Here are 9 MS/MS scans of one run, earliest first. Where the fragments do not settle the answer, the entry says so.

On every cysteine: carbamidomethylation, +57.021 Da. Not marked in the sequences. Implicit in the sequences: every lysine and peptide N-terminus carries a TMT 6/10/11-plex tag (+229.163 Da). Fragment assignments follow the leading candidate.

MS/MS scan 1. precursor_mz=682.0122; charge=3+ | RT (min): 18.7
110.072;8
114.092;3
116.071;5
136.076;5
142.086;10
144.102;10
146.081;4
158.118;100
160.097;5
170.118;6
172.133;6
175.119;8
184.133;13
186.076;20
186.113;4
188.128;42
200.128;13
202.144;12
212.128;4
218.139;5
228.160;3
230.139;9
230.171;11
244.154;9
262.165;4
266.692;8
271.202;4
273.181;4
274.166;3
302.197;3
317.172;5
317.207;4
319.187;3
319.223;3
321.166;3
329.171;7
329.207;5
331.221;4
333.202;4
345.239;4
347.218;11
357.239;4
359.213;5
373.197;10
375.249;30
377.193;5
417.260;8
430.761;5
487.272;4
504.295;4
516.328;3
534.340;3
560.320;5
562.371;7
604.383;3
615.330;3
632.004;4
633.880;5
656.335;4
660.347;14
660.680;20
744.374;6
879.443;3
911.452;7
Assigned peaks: {"136.076": "Imm-Y", "175.119": "y1", "230.171": "cleaved tag", "266.692": "y2^2", "331.221": "a1", "359.213": "b1", "430.761": "y5^2", "487.272": "b2", "615.330": "b3", "660.347": "prec-64^3", "660.680": "prec-64^3 M+1", "744.374": "b4"}
Putative peptide: EQQEYM(ox)EAQEKR isolated at M+1
How sure: 60%

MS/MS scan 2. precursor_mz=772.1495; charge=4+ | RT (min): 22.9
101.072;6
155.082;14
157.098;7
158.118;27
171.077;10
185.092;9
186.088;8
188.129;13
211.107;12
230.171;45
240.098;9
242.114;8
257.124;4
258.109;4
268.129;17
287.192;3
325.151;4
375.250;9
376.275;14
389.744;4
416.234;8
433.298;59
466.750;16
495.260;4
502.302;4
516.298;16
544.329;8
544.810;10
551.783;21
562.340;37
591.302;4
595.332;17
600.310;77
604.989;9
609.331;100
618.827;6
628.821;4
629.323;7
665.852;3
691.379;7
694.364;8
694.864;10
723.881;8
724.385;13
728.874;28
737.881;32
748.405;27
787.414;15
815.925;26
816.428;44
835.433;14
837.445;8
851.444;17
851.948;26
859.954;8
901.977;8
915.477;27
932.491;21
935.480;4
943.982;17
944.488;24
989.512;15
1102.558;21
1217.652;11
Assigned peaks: {"101.072": "Imm-Q", "155.082": "internal GP", "157.098": "internal VG", "171.077": "internal P(ox)G", "185.092": "internal PS", "186.088": "internal QG", "211.107": "internal PP(ox)", "230.171": "cleaved tag", "240.098": "internal P(ox)GS-18", "242.114": "internal GPS", "257.124": "internal GAQ", "258.109": "internal P(ox)GS", "268.129": "internal GPP(ox)", "287.192": "b1", "325.151": "internal GPP(ox)G", "376.275": "y1", "416.234": "b2", "433.298": "y2", "466.750": "y7^2", "495.260": "y8^2", "516.298": "b6^2", "544.329": "y3-18", "544.810": "b7^2", "551.783": "y9^2", "562.340": "y3", "591.302": "y10-18^2", "600.310": "y10^2", "609.331": "b8^2", "628.821": "y11^2", "665.852": "b9^2", "691.379": "y4", "694.364": "b10^2", "694.864": "b10^2 M+1", "728.874": "b11-18^2", "737.881": "b11^2", "748.405": "y5", "787.414": "b12^2", "815.925": "b13^2", "816.428": "b13^2 M+1", "835.433": "y6", "851.444": "b14^2", "851.948": "b14^2 M+1", "915.477": "b15^2", "932.491": "y7", "935.480": "b16-17^2", "943.982": "b16^2", "944.488": "b16^2 M+1", "989.512": "y8", "1102.558": "y9", "1217.652": "b8"}
Putative peptide: GESGNKGEP(ox)GSVGAQGPP(ox)GPSGEEGK
How sure: 90%

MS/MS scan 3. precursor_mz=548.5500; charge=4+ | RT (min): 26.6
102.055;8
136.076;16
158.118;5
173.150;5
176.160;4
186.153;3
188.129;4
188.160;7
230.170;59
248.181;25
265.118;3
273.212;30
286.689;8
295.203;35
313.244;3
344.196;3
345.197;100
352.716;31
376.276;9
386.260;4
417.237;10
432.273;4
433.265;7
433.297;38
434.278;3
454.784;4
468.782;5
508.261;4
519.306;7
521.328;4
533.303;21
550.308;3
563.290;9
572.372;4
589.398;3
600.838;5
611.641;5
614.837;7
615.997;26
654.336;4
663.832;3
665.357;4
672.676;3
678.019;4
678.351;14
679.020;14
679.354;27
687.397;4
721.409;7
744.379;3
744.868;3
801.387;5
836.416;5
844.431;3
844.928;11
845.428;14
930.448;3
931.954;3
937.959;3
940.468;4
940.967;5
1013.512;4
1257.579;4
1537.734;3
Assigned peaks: {"102.055": "Imm-E", "136.076": "Imm-Y", "230.170": "cleaved tag", "286.689": "y3-17^2", "295.203": "y3^2", "345.197": "b1", "352.716": "y4^2", "376.276": "y1", "417.237": "y5^2", "433.265": "b3^2", "433.297": "y2", "468.782": "b4^2", "508.261": "b2", "521.328": "internal YK", "533.303": "b5^2", "563.290": "y7^2", "572.372": "y3-17", "589.398": "y3", "614.837": "b6^2", "615.997": "y11^3", "679.354": "b7^2", "687.397": "y4-17", "721.409": "internal YKAE", "801.387": "b9^2"}
Putative peptide: N(deam)YKAEYEEDRGK isolated at M+1
How sure: 90%

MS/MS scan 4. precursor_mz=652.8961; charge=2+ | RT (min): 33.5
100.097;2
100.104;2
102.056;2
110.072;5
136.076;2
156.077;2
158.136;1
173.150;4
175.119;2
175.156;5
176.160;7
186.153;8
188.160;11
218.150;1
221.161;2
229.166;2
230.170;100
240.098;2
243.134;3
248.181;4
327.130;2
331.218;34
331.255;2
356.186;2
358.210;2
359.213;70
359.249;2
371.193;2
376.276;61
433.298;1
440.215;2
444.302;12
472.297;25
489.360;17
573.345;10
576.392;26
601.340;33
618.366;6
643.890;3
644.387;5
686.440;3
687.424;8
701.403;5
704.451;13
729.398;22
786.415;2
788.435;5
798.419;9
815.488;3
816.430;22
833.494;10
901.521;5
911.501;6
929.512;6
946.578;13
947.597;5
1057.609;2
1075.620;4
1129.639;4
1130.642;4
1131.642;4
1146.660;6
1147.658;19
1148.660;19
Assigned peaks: none
Putative peptide: none found

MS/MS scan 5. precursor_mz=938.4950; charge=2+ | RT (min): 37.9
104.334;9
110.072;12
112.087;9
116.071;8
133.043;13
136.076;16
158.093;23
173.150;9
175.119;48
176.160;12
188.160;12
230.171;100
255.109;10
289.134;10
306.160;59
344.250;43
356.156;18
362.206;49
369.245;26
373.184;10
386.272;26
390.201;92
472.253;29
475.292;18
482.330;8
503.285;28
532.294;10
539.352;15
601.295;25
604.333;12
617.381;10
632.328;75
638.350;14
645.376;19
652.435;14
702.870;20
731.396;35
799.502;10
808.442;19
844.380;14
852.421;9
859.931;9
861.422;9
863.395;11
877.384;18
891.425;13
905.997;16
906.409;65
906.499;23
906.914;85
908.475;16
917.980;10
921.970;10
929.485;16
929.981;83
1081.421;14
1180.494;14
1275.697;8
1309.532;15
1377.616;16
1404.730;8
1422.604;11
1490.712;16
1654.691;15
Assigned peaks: {"112.087": "Imm-R-17", "158.093": "y1-17", "175.119": "y1", "230.171": "cleaved tag", "255.109": "y2-17", "356.156": "y3-17", "373.184": "y3", "386.272": "b1", "472.253": "y4", "482.330": "b2-17", "539.352": "b3-17", "601.295": "y5", "638.350": "b9^2", "652.435": "b4-17", "702.870": "b10^2", "799.502": "b5-17", "844.380": "y7", "929.485": "prec-18^2", "929.981": "prec-17^2", "1275.697": "b9", "1404.730": "b10", "1490.712": "y13"}
Putative peptide: RIGIFSENEEVTD(-h2o)R
How sure: 90%

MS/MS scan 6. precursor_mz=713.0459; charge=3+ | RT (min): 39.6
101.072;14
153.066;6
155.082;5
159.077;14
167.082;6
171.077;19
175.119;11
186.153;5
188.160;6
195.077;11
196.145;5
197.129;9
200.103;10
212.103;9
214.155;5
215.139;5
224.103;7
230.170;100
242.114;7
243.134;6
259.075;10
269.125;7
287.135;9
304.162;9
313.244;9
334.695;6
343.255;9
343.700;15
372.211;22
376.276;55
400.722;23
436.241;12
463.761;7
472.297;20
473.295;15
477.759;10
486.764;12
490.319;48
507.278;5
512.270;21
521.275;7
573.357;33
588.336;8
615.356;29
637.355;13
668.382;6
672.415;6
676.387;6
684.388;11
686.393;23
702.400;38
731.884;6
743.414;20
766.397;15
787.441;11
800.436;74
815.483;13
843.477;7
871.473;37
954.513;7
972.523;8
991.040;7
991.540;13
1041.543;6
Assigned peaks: {"101.072": "Imm-Q", "230.170": "cleaved tag", "269.125": "internal SAQ-18", "287.135": "internal SAQ", "343.255": "b1", "376.276": "y1", "472.297": "b2", "473.295": "y2-17", "490.319": "y2", "573.357": "y3-64", "615.356": "b3", "637.355": "y3", "668.382": "b4-18", "686.393": "b4", "702.400": "y4-64", "743.414": "b5", "766.397": "y4", "800.436": "b6", "815.483": "y5-64", "843.477": "a7", "871.473": "b7", "954.513": "b8-18", "972.523": "b8", "1041.543": "b9-18"}
Putative peptide: LEE(me)AGGATSAQIEM(ox)NK
How sure: 90%

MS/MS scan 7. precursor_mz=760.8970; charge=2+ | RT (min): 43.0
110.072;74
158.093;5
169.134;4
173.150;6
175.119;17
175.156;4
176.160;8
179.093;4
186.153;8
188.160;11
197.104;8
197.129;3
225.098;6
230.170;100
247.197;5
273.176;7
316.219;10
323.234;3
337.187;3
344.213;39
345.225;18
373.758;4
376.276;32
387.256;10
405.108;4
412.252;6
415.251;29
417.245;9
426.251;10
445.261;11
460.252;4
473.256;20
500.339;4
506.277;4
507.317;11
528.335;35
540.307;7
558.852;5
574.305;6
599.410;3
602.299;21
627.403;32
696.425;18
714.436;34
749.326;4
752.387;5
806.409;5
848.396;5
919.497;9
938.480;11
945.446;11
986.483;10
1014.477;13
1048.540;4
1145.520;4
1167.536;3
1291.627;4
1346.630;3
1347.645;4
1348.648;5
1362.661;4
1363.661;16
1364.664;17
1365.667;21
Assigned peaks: {"230.170": "cleaved tag", "316.219": "a1", "344.213": "b1", "376.276": "y1", "445.261": "a2", "460.252": "y6^2", "473.256": "b2", "507.317": "y2", "574.305": "a3", "602.299": "b3", "752.387": "prec-17^2", "806.409": "y5", "919.497": "y6", "986.483": "a7", "1014.477": "b7", "1048.540": "y7", "1145.520": "b8"}
Putative peptide: NEELD(-h2o)AMMK
How sure: 85%

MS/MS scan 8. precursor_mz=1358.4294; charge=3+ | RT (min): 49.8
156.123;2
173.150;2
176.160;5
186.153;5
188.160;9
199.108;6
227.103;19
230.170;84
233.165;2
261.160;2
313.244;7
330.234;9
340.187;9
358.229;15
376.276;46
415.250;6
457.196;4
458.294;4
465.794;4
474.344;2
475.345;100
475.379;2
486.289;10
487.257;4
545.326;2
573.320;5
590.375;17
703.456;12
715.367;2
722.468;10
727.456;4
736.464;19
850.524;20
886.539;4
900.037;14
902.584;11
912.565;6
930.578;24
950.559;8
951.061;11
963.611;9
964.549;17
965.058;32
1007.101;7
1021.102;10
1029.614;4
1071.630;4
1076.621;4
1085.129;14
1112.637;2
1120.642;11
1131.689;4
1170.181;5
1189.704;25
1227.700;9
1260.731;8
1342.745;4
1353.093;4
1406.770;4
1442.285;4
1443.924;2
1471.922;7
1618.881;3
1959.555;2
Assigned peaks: {"199.108": "internal PT", "227.103": "internal PE", "230.170": "cleaved tag", "233.165": "internal IF-28", "261.160": "internal IF", "330.234": "a1", "340.187": "internal PEI", "358.229": "b1", "376.276": "y1", "415.250": "b2", "457.196": "internal PTEE", "458.294": "a3", "465.794": "b5^2", "475.345": "y2", "486.289": "b3", "487.257": "internal PEIF", "545.326": "a4", "573.320": "b4", "590.375": "y3", "703.456": "y4", "715.367": "internal PEIFLD", "727.456": "b8-18^2", "736.464": "b8^2", "850.524": "y5", "900.037": "b11^2", "902.584": "a5", "912.565": "b5-18", "930.578": "b5", "963.611": "y6", "964.549": "b12^2", "965.058": "b12^2 M+1", "1021.102": "b13^2", "1076.621": "b14-17^2", "1085.129": "b14^2", "1120.642": "b15^2", "1170.181": "b16^2", "1189.704": "y8", "1227.700": "b17^2", "1260.731": "y9", "1406.770": "b20^2", "1442.285": "b21^2", "1443.924": "a8", "1471.922": "b8", "1618.881": "y12"}
Putative peptide: QGASKPSKPTEEIQAVDTQEAPEIFLDVK isolated at M+1
How sure: 99%

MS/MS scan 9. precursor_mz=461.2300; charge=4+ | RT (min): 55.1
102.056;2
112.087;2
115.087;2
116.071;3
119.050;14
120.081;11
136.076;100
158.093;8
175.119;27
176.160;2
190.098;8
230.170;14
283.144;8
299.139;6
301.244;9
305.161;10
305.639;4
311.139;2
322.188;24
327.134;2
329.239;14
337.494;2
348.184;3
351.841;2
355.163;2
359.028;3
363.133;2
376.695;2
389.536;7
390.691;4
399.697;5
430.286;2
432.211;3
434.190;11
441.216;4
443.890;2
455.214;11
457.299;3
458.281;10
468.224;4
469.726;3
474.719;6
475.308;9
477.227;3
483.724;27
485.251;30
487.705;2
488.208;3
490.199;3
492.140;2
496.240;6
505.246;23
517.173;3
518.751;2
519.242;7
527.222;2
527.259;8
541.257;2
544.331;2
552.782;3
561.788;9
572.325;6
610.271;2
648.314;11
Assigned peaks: {"102.056": "Imm-E", "112.087": "Imm-R-17", "120.081": "Imm-F", "136.076": "Imm-Y", "158.093": "y1-17", "175.119": "y1", "230.170": "cleaved tag", "283.144": "internal YF-28", "299.139": "internal YY-28", "301.244": "a1", "305.161": "y2-17", "311.139": "internal YF", "322.188": "y2", "327.134": "internal YY", "329.239": "b1", "468.224": "y3-17", "485.251": "y3", "496.240": "b2", "648.314": "y4"}
Putative peptide: VENLTEGAIYYFR with a potassium ion in place of a proton (+37.956 Da); the site is not settled
How sure: 90%

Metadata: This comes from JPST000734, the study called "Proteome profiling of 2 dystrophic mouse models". organism=Mus musculus. Recorded for this sample: strain: C57BL/6 background; material: tibialis anterior muscle; health: mixed: healthy and Duchenne muscular dystrophy models; multiplexed genotypes: wild type, mdx, mdx52 (3 mice each); fraction: IEF fraction 47. Proteins were subjected to digestion with trypsin. Fragmentation: HCD; instrument: Q Exactive.